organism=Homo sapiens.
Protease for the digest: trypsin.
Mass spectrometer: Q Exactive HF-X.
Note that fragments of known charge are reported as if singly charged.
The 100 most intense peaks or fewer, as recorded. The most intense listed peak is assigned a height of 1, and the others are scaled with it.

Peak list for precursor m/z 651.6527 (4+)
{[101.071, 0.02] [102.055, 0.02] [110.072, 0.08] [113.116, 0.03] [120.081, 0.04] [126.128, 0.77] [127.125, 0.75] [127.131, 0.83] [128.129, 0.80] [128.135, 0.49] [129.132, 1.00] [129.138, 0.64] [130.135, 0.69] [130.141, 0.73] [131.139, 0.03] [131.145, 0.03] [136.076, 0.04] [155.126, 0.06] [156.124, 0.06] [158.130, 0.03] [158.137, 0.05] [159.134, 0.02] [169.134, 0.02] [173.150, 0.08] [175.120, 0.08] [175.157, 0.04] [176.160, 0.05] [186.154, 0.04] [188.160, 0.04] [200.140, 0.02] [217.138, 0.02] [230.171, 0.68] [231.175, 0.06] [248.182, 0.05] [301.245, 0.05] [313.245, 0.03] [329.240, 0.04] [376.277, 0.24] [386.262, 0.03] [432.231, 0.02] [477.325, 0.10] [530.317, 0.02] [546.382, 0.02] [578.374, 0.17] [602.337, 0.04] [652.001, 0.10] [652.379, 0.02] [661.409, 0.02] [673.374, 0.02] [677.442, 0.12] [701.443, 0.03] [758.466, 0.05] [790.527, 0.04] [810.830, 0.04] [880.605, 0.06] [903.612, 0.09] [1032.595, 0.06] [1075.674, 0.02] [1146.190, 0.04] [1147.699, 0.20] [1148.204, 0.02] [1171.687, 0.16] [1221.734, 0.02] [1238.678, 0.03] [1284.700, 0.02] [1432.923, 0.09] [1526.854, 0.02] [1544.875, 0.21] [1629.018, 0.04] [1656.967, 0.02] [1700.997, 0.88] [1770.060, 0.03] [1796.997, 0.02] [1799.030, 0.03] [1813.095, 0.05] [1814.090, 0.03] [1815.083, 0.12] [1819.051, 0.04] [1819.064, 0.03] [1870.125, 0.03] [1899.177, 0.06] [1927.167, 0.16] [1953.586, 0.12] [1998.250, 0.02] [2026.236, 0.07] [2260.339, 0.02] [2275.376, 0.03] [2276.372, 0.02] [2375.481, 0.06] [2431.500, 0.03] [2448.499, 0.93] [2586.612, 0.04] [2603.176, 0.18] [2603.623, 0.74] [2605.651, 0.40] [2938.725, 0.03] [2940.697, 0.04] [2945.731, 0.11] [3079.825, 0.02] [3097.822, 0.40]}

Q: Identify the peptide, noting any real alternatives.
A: [TMT6plex]-VGQAK[TMT6plex]NDK[TMT6plex]GDIIVTTK[TMT6plex]
Match confidence: near certain
Could also be: none close

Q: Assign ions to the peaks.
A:
imm. Q	101.071
reporter ion	126.128
reporter ion	127.125
reporter ion	127.131
reporter ion	128.129
reporter ion	128.135
reporter ion	129.132
reporter ion	129.138
reporter ion	130.135
reporter ion	130.141
reporter ion	131.139
reporter ion	131.145
intact tag	230.171
intact tag isotope	231.175
a1	301.245
b1	329.240
y1	376.277
b2	386.262
y2	477.325
int DK[TMT6plex]G	530.317
y3	578.374
y4	677.442
y5	790.527
y6	903.612
b7	1171.687
y9	1432.923
b10	1700.997
a12	1899.177
b12	1927.167
a13	1998.250
b13	2026.236
y15	2275.376
y15 isotope	2276.372